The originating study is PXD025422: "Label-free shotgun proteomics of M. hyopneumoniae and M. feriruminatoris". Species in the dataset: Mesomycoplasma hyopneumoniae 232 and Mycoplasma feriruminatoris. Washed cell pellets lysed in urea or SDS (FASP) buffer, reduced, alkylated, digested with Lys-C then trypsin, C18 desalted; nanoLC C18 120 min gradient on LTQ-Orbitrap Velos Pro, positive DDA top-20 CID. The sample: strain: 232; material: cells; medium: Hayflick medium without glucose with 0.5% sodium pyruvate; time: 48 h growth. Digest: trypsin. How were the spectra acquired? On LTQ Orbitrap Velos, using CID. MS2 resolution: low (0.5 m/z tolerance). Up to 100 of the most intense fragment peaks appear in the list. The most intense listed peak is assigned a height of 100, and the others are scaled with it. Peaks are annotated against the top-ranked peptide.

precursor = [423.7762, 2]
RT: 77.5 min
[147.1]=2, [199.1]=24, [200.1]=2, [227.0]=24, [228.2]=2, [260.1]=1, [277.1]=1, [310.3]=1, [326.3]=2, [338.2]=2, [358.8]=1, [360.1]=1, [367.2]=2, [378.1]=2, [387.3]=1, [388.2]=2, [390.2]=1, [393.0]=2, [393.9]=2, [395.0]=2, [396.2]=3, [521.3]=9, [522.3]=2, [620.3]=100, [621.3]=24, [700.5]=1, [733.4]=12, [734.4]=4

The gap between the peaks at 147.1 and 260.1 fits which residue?
Spacing 113.0 -> leucine or isoleucine (L/I), residue mass 113.1.

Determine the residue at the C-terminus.
Lysine [K].

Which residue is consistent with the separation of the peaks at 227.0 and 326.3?
Delta = 99.3; match: valine (V) (residue mass 99.1).

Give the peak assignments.
147.1 is y1 +K, 260.1 is y2 +L, 521.3 is y4 +NF, 620.3 is y5 +V, 733.4 is y6 +L, 367.2 is y6^2, 227.0 is b2 +IL, 326.3 is b3 +V, 199.1 is a2, 522.3 is y4 isotope, 621.3 is y5 isotope, 734.4 is y6 isotope

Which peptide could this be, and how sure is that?
ILVNFLK
Reliability: 99%